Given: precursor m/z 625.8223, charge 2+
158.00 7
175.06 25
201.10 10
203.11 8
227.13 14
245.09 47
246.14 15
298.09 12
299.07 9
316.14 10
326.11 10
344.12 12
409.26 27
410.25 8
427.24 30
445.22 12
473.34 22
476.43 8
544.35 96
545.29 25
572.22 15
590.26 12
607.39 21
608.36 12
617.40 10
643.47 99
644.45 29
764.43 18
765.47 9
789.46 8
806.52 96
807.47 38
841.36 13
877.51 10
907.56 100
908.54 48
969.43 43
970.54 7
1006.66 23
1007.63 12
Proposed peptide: EDVTYVANLAR
Reliability: high
Also possible: none close
Chemical formula: C54H87N15O19
Explained intensity: 76%
Backbone bonds with an ion: 7 of 10
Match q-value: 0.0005
Order taken from the database: E1-D2, N8-A10
Marked peaks: 158.00 y1-NH3, 175.06 y1, 227.13 b2-H2O, 245.09 b2, 316.14 a3, 326.11 b3-H2O, 344.12 b3, 427.24 b4-H2O, 445.22 b4, 473.34 y4, 544.35 y5, 545.29 y5+i, 590.26 b5-H2O, 608.36 b5, 643.47 y6, 644.45 y6+i, 789.46 y7-NH3, 806.52 y7, 807.47 y7+i, 907.56 y8, 908.54 y8+i, 1006.66 y9, 1007.63 y9+i

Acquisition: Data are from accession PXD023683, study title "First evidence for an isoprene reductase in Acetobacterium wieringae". Pooled cell aggregates bead-beaten, 30 kDa filter washed, FASP with DTT/iodoacetamide and trypsin; nanoLC C18 30 min gradient, Orbitrap Fusion Lumos positive ESI data-dependent acquisition, label-free. Conditions of this sample: organism: enrichment culture (Acetobacterium wieringae and Comamonas sp.); material: cells; medium: H2/bicarbonate minimal medium; treatment: isoprene; time: 10 days. Proteins were subjected to digestion with trypsin. For these measurements the instrument was Orbitrap Fusion Lumos and fragmentation was done by HCD. Fragment masses are of low resolution, good to about 0.5 m/z.